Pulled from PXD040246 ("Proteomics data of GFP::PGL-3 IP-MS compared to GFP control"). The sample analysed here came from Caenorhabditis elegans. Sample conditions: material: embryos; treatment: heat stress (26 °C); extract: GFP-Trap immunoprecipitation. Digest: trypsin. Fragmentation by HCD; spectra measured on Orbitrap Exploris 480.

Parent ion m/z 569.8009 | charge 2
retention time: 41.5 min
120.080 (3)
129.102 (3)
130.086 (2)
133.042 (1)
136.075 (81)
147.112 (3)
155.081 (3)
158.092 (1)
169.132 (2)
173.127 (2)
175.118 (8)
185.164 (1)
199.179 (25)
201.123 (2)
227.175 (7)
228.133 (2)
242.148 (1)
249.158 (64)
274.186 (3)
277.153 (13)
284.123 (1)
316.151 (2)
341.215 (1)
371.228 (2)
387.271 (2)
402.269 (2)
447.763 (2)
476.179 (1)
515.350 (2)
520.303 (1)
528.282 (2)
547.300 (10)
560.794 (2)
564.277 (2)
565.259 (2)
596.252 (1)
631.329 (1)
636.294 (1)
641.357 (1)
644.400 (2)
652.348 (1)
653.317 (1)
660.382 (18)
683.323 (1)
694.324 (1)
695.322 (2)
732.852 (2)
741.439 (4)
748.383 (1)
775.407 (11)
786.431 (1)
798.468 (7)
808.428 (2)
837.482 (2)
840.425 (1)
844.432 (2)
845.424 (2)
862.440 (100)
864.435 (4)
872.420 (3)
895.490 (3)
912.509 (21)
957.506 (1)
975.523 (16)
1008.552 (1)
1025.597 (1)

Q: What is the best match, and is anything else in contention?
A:
- YLSDLC(cam)IVR, probability 0.99

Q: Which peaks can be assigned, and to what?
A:
mz,ion
133.04,imm(C(cam))
136.08,imm(Y)
158.09,y1-NH3
173.13,internal LS-CO
175.12,y1
201.12,internal LS
249.16,a2
274.19,y2
277.15,b2
316.15,internal LSD
387.27,y3
476.18,internal SDLC(cam)
547.30,y4
560.79,parent-H2O 2+
660.38,y5
775.41,y6
844.43,y7-H2O
862.44,y7
957.51,y8-H2O
975.52,y8